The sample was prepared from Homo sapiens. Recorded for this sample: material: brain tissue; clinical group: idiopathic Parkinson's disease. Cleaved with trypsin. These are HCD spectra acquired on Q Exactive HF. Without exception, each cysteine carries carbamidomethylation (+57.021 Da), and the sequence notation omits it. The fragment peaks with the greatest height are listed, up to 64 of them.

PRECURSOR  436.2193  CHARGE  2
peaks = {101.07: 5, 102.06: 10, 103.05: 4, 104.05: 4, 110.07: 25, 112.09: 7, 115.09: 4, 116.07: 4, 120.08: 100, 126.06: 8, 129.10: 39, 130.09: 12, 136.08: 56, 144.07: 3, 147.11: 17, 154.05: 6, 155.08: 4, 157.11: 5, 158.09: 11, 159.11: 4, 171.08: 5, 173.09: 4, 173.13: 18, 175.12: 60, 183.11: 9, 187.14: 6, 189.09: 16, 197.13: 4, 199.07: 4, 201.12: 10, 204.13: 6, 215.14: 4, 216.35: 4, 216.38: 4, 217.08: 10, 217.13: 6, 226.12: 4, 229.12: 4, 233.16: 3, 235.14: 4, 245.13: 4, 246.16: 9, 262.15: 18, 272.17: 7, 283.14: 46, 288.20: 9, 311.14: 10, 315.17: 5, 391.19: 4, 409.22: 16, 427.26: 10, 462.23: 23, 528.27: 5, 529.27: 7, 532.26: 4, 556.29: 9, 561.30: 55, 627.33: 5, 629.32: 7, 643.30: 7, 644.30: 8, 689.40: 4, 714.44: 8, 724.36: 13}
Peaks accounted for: y1 +R 175.12, y2 +S 262.15, y3 +E 391.19, y4 +A 462.23, y5 +V 561.30, y6 +Y 724.36, b2 +FY 311.14, y1-H2O 157.11, y1-NH3 158.09, y2-NH3 245.13, a2 283.14, int ES-CO 189.09, int ES-H2O 199.07, int ES 217.08, imm E 102.06, imm R-NH3 112.09, imm F 120.08, imm Y 136.08
Assignment: FYVAESR - very high
Modified residues: none; Formula: C40H58N10O12; Monoisotopic mass: 870.4236 Da; Error: +0.5 ppm; Species: Homo sapiens; Order taken from the database: none